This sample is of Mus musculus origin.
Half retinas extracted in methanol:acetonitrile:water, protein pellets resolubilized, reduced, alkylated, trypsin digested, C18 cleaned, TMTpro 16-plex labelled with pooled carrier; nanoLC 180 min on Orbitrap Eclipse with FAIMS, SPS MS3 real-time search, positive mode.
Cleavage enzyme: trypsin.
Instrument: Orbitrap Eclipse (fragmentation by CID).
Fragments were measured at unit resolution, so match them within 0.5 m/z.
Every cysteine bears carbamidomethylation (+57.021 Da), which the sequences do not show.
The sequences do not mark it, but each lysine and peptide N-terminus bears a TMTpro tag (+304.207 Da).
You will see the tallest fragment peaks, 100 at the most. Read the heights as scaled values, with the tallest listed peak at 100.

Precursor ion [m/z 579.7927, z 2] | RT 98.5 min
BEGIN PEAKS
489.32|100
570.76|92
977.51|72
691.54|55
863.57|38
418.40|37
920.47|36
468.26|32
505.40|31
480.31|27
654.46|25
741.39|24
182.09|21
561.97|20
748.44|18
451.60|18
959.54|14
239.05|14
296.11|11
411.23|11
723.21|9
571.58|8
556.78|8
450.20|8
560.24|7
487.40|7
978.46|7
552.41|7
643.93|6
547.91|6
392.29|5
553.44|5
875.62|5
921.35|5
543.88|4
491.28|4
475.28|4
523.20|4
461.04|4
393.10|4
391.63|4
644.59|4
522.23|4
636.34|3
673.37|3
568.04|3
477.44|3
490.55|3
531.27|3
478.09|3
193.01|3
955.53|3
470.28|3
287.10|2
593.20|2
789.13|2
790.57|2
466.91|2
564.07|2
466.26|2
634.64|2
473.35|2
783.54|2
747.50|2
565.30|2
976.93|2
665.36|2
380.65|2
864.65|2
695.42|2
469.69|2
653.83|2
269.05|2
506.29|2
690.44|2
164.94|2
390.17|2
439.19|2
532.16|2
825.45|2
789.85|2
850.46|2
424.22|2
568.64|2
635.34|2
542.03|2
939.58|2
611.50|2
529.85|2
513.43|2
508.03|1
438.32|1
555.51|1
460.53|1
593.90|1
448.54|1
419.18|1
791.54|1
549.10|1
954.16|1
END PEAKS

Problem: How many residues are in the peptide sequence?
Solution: Peptide length = 8 residues.

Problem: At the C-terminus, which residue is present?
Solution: It is tyrosine (Y).

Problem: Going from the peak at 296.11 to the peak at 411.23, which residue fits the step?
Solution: Here the gap is 115.12, a match for aspartate (D) with its residue mass of 115.03.

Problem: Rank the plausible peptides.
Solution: LSWGDGGY (confidence 99%)

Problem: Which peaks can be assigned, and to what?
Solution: 182.09 [y1], 239.05 [y2], 296.11 [y3], 411.23 [y4], 468.26 [y5], 654.46 [y6], 741.39 [y7], 418.40 [b1], 505.40 [b2], 691.54 [b3], 748.44 [b4], 863.57 [b5], 920.47 [b6], 977.51 [b7], 450.20 [y5-H2O], 636.34 [y6-H2O], 723.21 [y7-H2O], 487.40 [b2-H2O], 673.37 [b3-H2O], 959.54 [b7-H2O], 477.44 [a2], 570.76 [precursor-H2O 2+], 506.29 [b2 iso1], 864.65 [b5 iso1], 921.35 [b6 iso1], 978.46 [b7 iso1]

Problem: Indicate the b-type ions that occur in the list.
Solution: b1, b2, b3, b4, b5, b6 and b7.